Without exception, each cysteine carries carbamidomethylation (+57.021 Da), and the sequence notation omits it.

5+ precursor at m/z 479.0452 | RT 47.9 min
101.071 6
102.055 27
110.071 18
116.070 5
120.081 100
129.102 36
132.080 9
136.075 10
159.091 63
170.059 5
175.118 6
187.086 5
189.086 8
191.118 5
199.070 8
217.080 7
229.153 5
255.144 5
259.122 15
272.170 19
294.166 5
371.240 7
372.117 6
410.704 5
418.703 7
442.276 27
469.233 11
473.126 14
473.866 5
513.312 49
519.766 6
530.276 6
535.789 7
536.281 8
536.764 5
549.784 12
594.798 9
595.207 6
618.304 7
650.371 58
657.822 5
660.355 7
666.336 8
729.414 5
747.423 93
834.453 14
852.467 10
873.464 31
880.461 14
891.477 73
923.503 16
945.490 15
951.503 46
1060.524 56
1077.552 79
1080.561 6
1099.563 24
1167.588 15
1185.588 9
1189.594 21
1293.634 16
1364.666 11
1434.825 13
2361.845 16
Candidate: RHKEDTLAFSEWGSPHAAVPR
Confidence: very strong, 99%
Modifications: none
Elemental formula: C106H159N33O31
Calculated mass: 2390.1880 Da
Precursor mass error: +0.7 ppm
Explained intensity: 76%
Measured neutral mass: 2390.190 Da
Order taken from the database: R1-H2, K3-D5, T6-L7
Fragment matches: 102.055 is imm E; 110.071 is imm H; 120.081 is imm F; 159.091 is imm W; 175.118 is y1; 189.086 is int(DT-CO); 199.070 is int(DT-H2O); 217.080 is int(DT); 255.144 is y2-NH3; 272.170 is y2; 294.166 is b2; 371.240 is y3; 442.276 is y4; 513.312 is y5; 530.276 is y10-H2O^2; 549.784 is b9^2; 594.798 is y11-H2O^2; 650.371 is y6; 657.822 is b11^2; 666.336 is b5; 747.423 is y7; 834.453 is y8; 852.467 is a7; 873.464 is y9-H2O; 880.461 is b7; 891.477 is y9; 923.503 is a8; 951.503 is b8; 1060.524 is b19^2; 1077.552 is y10; 1080.561 is b9-H2O; 1167.588 is b10-H2O; 1185.588 is b10; 1293.634 is y12

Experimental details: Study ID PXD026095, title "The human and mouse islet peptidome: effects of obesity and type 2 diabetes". Species in the dataset: Homo sapiens and Mus musculus. No protease was added before measurement. Data were collected on Q Exactive.